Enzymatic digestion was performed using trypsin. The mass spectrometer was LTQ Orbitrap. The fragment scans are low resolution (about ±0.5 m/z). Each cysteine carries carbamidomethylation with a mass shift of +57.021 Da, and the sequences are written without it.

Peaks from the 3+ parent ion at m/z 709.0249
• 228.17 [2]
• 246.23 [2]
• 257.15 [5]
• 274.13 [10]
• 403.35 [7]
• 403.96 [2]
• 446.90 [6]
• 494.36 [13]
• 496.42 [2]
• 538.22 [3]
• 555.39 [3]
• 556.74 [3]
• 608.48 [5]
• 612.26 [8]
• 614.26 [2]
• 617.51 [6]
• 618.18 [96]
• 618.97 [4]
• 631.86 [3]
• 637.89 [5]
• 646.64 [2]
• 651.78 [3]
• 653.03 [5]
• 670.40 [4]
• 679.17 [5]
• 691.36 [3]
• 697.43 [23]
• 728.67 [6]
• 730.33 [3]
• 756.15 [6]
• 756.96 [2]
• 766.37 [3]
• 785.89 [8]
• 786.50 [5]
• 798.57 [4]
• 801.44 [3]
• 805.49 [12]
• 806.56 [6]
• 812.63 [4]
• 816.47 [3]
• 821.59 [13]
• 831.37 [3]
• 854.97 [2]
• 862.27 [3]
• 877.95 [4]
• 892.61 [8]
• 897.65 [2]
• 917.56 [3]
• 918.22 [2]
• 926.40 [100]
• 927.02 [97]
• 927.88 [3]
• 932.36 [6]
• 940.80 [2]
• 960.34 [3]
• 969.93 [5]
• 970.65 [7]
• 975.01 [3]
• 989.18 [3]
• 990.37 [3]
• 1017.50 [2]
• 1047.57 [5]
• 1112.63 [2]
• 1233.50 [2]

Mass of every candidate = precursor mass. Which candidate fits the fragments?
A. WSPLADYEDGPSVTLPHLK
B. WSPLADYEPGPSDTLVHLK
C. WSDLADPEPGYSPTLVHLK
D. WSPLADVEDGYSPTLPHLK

WSPLADVEDGYSPTLPHLK, option D. Per candidate, the matched b and y ions number 14 for A, 12 for B, 8 for C and 20 for D.

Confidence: 99%
Fragment assignments: [(494.36, "y4"), (805.49, "y7"), (892.61, "y8"), (1112.63, "y10"), (785.89, "y14(2+)"), (821.59, "y15(2+)"), (877.95, "y16(2+)"), (926.40, "y17(2+)"), (618.18, "y17(3+)"), (274.13, "b2"), (555.39, "b5"), (670.40, "b6"), (1233.50, "b11"), (816.47, "b15(2+)"), (612.26, "y17-18(3+)"), (246.23, "a2"), (806.56, "y7 13C")]